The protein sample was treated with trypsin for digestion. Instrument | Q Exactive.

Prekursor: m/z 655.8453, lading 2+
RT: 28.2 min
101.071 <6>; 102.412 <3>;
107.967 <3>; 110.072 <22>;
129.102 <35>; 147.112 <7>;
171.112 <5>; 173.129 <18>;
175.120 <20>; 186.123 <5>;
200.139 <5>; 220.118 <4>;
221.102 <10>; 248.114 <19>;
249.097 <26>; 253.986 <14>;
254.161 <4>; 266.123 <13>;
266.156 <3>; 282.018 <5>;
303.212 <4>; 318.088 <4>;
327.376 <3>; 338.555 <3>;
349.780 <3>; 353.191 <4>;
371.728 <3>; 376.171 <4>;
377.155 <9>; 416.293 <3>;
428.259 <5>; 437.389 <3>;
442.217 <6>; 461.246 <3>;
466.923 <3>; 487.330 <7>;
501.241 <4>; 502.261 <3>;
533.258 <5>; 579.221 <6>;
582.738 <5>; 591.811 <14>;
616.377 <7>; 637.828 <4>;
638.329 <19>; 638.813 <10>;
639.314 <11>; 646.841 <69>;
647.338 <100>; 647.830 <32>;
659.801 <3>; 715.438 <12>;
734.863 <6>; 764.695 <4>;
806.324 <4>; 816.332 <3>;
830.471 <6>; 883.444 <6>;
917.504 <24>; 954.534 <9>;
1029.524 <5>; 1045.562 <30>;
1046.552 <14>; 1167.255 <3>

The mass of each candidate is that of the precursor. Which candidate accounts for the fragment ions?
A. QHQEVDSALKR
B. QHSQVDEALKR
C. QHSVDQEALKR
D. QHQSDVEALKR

Chosen: D (QHQSDVEALKR).

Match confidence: very strong
Assignments:
* 647.338 = prec-NH3^2+
* 646.841 = prec-H2O^2+
* 1045.562 = y9
* 249.097 = b2-NH3
* 917.504 = y8
* 110.072 = Imm-H
* 175.120 = y1
* 248.114 = b2-H2O
* 591.811 = y10^2+
* 266.123 = b2
* 715.438 = y6
* 377.155 = b3-NH3
* 616.377 = y5
* 487.330 = y4
* 579.221 = b5-NH3
* 830.471 = y7
* 101.071 = a1
* 806.324 = b7-H2O
* 303.212 = y2
* 376.171 = b3-H2O
* 416.293 = y3